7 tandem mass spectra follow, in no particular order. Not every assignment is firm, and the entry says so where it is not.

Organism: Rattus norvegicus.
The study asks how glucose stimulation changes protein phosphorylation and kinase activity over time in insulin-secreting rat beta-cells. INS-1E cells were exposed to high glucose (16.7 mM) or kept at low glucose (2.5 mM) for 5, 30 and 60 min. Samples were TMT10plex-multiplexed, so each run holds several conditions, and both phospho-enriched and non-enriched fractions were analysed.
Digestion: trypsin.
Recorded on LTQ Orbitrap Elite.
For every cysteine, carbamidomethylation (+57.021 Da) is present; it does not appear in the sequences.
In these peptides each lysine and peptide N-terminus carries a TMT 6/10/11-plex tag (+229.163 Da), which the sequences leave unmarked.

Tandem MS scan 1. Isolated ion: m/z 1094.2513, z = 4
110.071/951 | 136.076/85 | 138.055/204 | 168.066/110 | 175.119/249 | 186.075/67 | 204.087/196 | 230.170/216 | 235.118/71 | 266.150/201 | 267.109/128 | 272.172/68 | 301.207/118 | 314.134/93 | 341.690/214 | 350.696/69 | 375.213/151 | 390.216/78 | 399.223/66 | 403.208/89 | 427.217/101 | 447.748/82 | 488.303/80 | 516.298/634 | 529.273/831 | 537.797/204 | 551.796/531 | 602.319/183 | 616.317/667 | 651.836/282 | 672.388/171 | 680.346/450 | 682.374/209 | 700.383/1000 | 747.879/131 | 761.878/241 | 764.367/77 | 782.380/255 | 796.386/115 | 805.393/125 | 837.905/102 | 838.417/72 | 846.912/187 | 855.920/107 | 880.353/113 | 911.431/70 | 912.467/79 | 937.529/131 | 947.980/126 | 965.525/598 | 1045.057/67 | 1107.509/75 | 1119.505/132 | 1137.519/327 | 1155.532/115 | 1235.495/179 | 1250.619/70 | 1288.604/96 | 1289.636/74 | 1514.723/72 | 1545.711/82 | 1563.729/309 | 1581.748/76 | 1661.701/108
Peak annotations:
* 700.383 = b(5)
* 110.071 = imm. H
* 529.273 = y(4)
* 616.317 = b(10)++
* 516.298 = b(3)
* 965.525 = b(8)
* 551.796 = b(9)++
* 680.346 = b(12)++
* 1137.519 = y(10)-H3PO4
* 1563.729 = y(14)-H3PO4
* 651.836 = b(11)++
* 782.380 = y(7)-H3PO4
* 175.119 = y(1)
* 761.878 = b(13)++
* 230.170 = intact tag
* 682.374 = b(5)-H2O
* 266.150 = int PPA
* 846.912 = b(15)-H2O++
* 1235.495 = y(10)
* 672.388 = a(5)
* 937.529 = a(8)
* 267.109 = int HE
* 947.980 = b(17)++
* 805.393 = b(14)++
* 301.207 = b(1)
* 796.386 = b(14)-H2O++
* 880.353 = y(7)
* 1661.701 = y(14)
* 855.920 = b(15)++
* 427.217 = int PSEL
* 1288.604 = b(23)++
* 314.134 = int PSE
* 403.208 = int PPAH
* 136.076 = imm. Y
* 488.303 = a(3)
* 912.467 = b(16)++
* 235.118 = int HP
Call: ASQPSPPAHEAGYSTLAQSYTSDHPSELPEEPSS(ph)PQER
Chance of being right: 75%
Other contenders: ASQPSPPAHEAGYSTLAQSYTSDHPSELPEEPS(ph)SPQER (prob. 20%)
Protein: Microtubule-associated protein 2 (Map2, P15146)

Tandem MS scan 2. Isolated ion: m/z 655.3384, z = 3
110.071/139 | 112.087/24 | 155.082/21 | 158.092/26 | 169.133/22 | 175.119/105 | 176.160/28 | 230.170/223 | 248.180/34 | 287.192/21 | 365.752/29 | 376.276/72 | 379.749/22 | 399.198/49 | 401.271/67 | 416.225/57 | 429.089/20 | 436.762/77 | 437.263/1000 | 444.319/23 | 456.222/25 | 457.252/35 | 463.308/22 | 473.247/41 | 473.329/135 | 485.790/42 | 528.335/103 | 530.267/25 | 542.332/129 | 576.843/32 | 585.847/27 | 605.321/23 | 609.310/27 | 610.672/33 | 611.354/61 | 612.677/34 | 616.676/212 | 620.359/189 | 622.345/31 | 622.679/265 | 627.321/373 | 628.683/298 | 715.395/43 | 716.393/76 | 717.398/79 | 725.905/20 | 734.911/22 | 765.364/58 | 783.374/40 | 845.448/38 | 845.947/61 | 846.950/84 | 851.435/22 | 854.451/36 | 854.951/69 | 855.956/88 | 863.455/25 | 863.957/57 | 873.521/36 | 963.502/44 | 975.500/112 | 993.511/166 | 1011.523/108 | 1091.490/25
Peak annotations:
* 437.263 = b(4)++
* 627.321 = y(7)
* 622.679 = parent-H3PO4+++
* 230.170 = intact tag
* 620.359 = b(8)-H3PO4++
* 993.511 = y(11)-H3PO4
* 542.332 = b(6)++
* 175.119 = y(1)
* 416.225 = y(4)
* 399.198 = y(4)-NH3
* 485.790 = b(5)++
* 473.247 = y(5)
* 783.374 = y(9)-H3PO4
* 873.521 = b(4)
* 576.843 = b(7)-H2O++
* 585.847 = b(7)++
* 609.310 = y(7)-H2O
* 158.092 = y(1)-NH3
* 530.267 = y(6)
* 456.222 = y(5)-NH3
* 1091.490 = y(11)
* 112.087 = imm. R-NH3
* 379.749 = b(3)++
* 287.192 = b(1)
* 155.082 = int PG
* 725.905 = b(11)-H3PO4++
Call: GNKDPLSS(ph)PGGPGSR
Chance of being right: 90%
Other contenders: GNKDPLS(ph)SPGGPGSR (prob. 10%)
PTMs: phosphorylation on S8
Chemical formula: C74[13C]8H137N22[15N]2O29P
Error: +0.2 ppm
Backbone bonds with an ion: 11 of 14

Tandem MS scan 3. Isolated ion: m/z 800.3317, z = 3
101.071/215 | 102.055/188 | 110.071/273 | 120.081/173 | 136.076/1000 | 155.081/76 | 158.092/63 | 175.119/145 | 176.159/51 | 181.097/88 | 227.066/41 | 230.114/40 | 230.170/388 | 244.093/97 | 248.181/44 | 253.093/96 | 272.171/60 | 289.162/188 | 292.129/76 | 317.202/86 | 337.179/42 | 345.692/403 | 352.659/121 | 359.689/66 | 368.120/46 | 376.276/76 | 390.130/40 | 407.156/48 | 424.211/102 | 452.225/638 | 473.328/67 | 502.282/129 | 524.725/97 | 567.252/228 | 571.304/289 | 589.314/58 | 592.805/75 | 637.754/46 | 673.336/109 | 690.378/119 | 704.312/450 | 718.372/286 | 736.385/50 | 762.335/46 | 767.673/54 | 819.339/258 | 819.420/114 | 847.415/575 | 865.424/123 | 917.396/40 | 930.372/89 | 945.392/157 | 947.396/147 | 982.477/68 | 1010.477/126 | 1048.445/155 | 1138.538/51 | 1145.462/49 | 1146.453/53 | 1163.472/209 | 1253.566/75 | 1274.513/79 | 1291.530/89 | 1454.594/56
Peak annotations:
* 136.076 = imm. Y
* 452.225 = y(4)
* 847.415 = b(6)-H3PO4
* 704.312 = y(6)
* 230.170 = intact tag
* 571.304 = b(4)-H3PO4
* 718.372 = b(5)-H3PO4
* 110.071 = imm. H
* 819.339 = y(7)
* 567.252 = y(5)
* 101.071 = imm. Q
* 1163.472 = y(10)
* 102.055 = imm. E
* 289.162 = y(3)
* 120.081 = imm. F
* 945.392 = b(6)
* 1048.445 = y(9)
* 947.396 = y(8)
* 175.119 = y(1)
* 502.282 = b(3)
* 1010.477 = b(7)-H3PO4
* 352.659 = y(6)++
* 524.725 = y(9)++
* 244.093 = int QD
* 253.093 = int DH
* 1291.530 = y(11)
* 930.372 = y(8)-NH3
* 317.202 = b(1)
* 1274.513 = y(11)-NH3
* 292.129 = int YQ
* 1253.566 = b(9)-H3PO4
* 158.092 = y(1)-NH3
* 1454.594 = y(12)
* 767.673 = parent-H3PO4+++
* 1146.453 = y(10)-NH3
* 1138.538 = b(8)-H3PO4
* 1145.462 = y(10)-H2O
* 407.156 = int YQD
* 368.120 = int DHD
* 637.754 = y(11)-NH3++
* 917.396 = a(6)
* 230.114 = int TQ
Call: SQGS(ph)FEYQDTQDHDYGGR
Chance of being right: 99%
Other contenders: -
PTMs: phosphorylation on S4
Chemical formula: C95[13C]4H141N27[15N]O40P
Error: +1.3 ppm
Backbone bonds with an ion: 13 of 17
Protein: RCG25274, isoform CRA_a (Bsn, A6I338)

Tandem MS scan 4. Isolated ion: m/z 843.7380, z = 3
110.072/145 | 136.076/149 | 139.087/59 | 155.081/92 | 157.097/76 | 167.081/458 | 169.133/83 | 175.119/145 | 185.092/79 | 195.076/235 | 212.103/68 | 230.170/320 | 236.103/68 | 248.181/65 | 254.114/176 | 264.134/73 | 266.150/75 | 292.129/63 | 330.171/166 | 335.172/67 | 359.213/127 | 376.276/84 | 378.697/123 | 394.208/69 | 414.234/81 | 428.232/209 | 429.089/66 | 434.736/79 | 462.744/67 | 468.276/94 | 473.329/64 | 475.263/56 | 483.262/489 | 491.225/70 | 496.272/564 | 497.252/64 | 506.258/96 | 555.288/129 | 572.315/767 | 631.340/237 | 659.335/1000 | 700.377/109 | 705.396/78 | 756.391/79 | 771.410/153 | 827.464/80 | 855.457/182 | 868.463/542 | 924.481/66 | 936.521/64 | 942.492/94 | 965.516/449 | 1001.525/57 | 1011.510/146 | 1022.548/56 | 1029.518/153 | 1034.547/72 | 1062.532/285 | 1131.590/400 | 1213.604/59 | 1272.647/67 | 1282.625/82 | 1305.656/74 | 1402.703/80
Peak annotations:
* 659.335 = b(3)
* 572.315 = y(6)
* 496.272 = b(2)
* 868.463 = y(9)
* 483.262 = y(10)++
* 167.081 = int SP-H2O
* 965.516 = y(10)
* 1131.590 = y(12)-H3PO4
* 230.170 = intact tag
* 631.340 = a(3)
* 428.232 = b(5)++
* 855.457 = b(5)
* 330.171 = b(3)++
* 771.410 = y(8)
* 1029.518 = b(7)
* 136.076 = imm. Y
* 1011.510 = b(7)-H2O
* 110.072 = imm. H
* 175.119 = y(1)
* 555.288 = y(6)-NH3
* 359.213 = b(1)
* 378.697 = b(4)++
* 700.377 = y(7)
* 506.258 = b(7)-H2O++
* 468.276 = a(2)
* 942.492 = b(6)
* 155.081 = int PG
* 1282.625 = b(10)-H2O
* 1402.703 = y(15)-H3PO4
* 827.464 = a(5)
* 185.092 = int SP
* 756.391 = b(4)
* 434.736 = y(9)++
* 157.097 = int GV
* 266.150 = int PPA
* 1305.656 = y(14)-H3PO4
* 1034.547 = y(11)-H3PO4
* 394.208 = int PPAQ
* 212.103 = int PGG
* 462.744 = b(6)-H2O++
* 924.481 = b(6)-H2O
* 497.252 = int HYPV
* 1213.604 = b(9)
* 1001.525 = a(7)
* 475.263 = y(5)
Call: EHYPVSSPSSPS(ph)PPAQPGGVSR
Chance of being right: 95%
Other contenders: -
PTMs: phosphorylation on S12
Chemical formula: C104[13C]4H167N29[15N]O38P
Error: +0.9 ppm
Backbone bonds with an ion: 15 of 21
Protein: Ankyrin repeat domain-containing protein 17 (Ankrd17, A0A8I6AAR9)

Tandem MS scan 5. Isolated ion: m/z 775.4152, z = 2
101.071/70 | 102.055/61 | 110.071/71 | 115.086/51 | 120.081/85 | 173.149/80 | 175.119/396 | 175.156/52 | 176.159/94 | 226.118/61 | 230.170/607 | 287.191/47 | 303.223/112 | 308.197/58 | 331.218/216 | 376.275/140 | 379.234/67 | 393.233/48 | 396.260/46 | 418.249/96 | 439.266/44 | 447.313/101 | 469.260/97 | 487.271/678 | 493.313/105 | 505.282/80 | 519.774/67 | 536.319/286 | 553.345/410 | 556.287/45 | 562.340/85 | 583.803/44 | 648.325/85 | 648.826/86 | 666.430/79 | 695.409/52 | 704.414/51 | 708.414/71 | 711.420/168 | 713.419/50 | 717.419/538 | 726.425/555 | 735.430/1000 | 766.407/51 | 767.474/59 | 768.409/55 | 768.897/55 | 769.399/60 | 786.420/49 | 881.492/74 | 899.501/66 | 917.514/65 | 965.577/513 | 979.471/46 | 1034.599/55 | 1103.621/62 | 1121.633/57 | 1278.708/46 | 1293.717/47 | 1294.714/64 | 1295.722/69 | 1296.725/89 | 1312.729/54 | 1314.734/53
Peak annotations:
* 487.271 = b(3)-H3PO4
* 230.170 = intact tag
* 726.425 = parent-H3PO4++
* 965.577 = y(9)
* 553.345 = y(5)
* 175.119 = y(1)
* 536.319 = y(5)-NH3
* 331.218 = b(1)
* 303.223 = a(1)
* 418.249 = b(2)
* 666.430 = y(6)
* 379.234 = int PPLA
* 899.501 = b(7)-H3PO4
* 767.474 = y(7)
* 308.197 = int LPP
* 1121.633 = y(11)-H3PO4
* 1034.599 = y(10)-H3PO4
* 766.407 = parent-H2O++
* 786.420 = b(6)-H3PO4
* 979.471 = b(7)-H2O
* 439.266 = y(4)-NH3
Call: TSS(ph)PTTLPPLAR
Chance of being right: 98%
Other contenders: -
PTMs: phosphorylation on S3
Chemical formula: C62[13C]4H114N16[15N]O23P
Error: +2.8 ppm
Backbone bonds with an ion: 7 of 11

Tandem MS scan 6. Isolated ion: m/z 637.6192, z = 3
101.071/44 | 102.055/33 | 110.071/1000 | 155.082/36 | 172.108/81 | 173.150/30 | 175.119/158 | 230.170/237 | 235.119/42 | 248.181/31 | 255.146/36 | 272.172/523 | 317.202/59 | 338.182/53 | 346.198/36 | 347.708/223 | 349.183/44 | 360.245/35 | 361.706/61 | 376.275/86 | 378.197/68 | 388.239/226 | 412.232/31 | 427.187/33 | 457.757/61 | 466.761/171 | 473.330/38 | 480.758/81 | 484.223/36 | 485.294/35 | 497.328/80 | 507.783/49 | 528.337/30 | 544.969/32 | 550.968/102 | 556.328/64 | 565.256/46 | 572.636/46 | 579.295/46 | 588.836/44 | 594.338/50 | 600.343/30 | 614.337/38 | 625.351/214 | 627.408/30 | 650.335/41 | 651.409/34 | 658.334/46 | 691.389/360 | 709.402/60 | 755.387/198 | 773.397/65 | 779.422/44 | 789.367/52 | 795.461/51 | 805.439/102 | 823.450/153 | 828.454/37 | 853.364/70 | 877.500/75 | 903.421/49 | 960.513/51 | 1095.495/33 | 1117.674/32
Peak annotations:
* 110.071 = imm. H
* 272.172 = y(2)
* 230.170 = intact tag
* 388.239 = b(2)
* 625.351 = b(5)-H3PO4
* 755.387 = y(7)-H3PO4
* 175.119 = y(1)
* 823.450 = b(7)-H3PO4
* 480.758 = b(8)-H3PO4++
* 853.364 = y(7)
* 378.197 = y(7)-H3PO4++
* 556.328 = b(4)
* 317.202 = b(1)
* 789.367 = y(7)-CH4SO
* 960.513 = b(8)-H3PO4
* 903.421 = b(7)-H2O
* 658.334 = y(6)-H3PO4
* 235.119 = int HP
* 614.337 = b(11)-H3PO4++
* 155.082 = int PG
* 255.146 = y(2)-NH3
* 485.294 = b(3)
* 360.245 = a(2)
* 427.187 = y(7)++
* 528.337 = a(4)
Call: SAPAS(ph)PTHPGLM(ox)S(ph)PR
Chance of being right: 98%
Other contenders: -
PTMs: phosphorylation on S5, oxidation on M12 and phosphorylation on S13
Chemical formula: C72[13C]4H126N21[15N]O29P2S
Error: -0.2 ppm
Backbone bonds with an ion: 7 of 14

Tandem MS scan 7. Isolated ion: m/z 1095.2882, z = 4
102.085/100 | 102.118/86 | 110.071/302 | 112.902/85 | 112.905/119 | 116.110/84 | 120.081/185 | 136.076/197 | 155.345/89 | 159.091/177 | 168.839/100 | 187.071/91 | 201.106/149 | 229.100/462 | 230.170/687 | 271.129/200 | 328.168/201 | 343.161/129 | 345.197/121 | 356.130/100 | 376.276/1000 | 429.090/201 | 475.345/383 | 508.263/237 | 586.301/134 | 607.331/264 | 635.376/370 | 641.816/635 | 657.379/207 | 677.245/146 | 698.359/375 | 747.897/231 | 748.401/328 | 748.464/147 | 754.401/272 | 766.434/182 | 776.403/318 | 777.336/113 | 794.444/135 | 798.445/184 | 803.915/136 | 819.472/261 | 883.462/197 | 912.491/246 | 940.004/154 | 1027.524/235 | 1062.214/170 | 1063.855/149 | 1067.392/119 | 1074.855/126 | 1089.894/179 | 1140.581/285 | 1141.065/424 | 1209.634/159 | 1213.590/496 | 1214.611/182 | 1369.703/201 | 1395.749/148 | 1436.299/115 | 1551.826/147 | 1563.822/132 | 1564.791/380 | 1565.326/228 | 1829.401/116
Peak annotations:
* 376.276 = y(1)
* 230.170 = intact tag
* 641.816 = b(10)++
* 1213.590 = y(7)
* 229.100 = int PM
* 475.345 = y(2)
* 698.359 = b(11)++
* 635.376 = y(3)
* 748.401 = b(12)++ iso1
* 776.403 = b(13)++
* 110.071 = imm. H
* 1140.581 = b(20)++
* 912.491 = y(5)
* 1027.524 = y(6)
* 747.897 = b(12)++
* 657.379 = b(4)
* 1369.703 = y(9)
* 883.462 = b(15)++
* 136.076 = imm. Y
* 798.445 = y(4)
* 159.091 = imm. W
* 940.004 = b(16)++
* 201.106 = int PM-CO
* 1551.826 = b(13)
* 794.444 = b(5)
* 343.161 = int DLN
* 187.071 = int GE
Call: VQAEHSESGQLVGVDLNTGEPMVAAEMGVWDNYCVK
Chance of being right: 90%
Other contenders: -
PTMs: only the fixed ones
Chemical formula: C183[13C]8H299N47[15N]2O62S3
Error: +2.6 ppm
Backbone bonds with an ion: 17 of 35
Protein: T-complex protein 1 subunit zeta (Cct6a, F7ELS2)